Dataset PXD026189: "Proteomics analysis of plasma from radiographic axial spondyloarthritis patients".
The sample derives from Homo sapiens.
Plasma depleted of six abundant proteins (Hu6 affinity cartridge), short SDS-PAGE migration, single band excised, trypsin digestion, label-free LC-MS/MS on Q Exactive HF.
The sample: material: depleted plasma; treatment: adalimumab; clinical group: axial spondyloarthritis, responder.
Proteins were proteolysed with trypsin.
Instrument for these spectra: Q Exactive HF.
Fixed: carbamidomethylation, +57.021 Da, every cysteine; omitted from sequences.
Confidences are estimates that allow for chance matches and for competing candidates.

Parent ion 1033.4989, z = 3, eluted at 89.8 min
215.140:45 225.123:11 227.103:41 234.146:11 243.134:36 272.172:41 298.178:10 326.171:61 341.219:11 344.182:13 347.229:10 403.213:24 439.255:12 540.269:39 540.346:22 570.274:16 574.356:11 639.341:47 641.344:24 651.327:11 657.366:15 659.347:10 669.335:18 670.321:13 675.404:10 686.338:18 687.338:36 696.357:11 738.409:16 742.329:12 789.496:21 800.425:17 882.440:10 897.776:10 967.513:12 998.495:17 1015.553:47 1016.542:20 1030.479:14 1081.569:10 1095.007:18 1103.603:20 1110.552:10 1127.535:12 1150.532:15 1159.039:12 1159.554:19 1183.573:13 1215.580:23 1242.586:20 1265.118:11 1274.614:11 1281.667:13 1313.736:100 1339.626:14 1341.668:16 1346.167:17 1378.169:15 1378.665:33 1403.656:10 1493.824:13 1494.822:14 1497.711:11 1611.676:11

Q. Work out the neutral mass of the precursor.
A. 3097.475 Da = 3 × (m/z − 1.00728).

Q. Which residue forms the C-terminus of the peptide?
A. R = arginine.

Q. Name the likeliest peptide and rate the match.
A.
- ELTPEVLQEWLDELEEM(+15.99)M(+15.99)LVVHMPR: high

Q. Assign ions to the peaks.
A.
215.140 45 a2+
225.123 11 b2-H2O+
227.103 41 internal-PE
234.146 11 none
243.134 36 b2+
272.172 41 y2+
298.178 10 none
326.171 61 b3-H2O+
341.219 11 internal-VLQ
344.182 13 b3+
347.229 10 none
403.213 24 y3+
439.255 12 internal-PEVL
540.269 39 y4+
540.346 22 none
570.274 16 b5+
574.356 11 none
639.341 47 y5+
641.344 24 none
651.327 11 none
657.366 15 none
659.347 10 none
669.335 18 none
670.321 13 none
675.404 10 none
686.338 18 none
687.338 36 none
696.357 11 internal-PEVLQE
738.409 16 y6+
742.329 12 none
789.496 21 none
800.425 17 none
882.440 10 none
897.776 10 none
967.513 12 none
998.495 17 y16-CH4SO++
1015.553 47 none
1016.542 20 none
1030.479 14 y16++
1081.569 10 y9-CH4SO+
1095.007 18 y17++
1103.603 20 none
1110.552 10 none
1127.535 12 none
1150.532 15 y18-NH3++
1159.039 12 y18++
1159.554 19 none
1183.573 13 y19-CH4SO++
1215.580 23 y19++
1242.586 20 none
1265.118 11 y20++
1274.614 11 y10+
1281.667 13 none
1313.736 100 none
1339.626 14 none
1341.668 16 none
1346.167 17 y22-CH4SO++
1378.169 15 y22++
1378.665 33 y22++ isotope
1403.656 10 y11+
1493.824 13 none
1494.822 14 none
1497.711 11 none
1611.676 11 none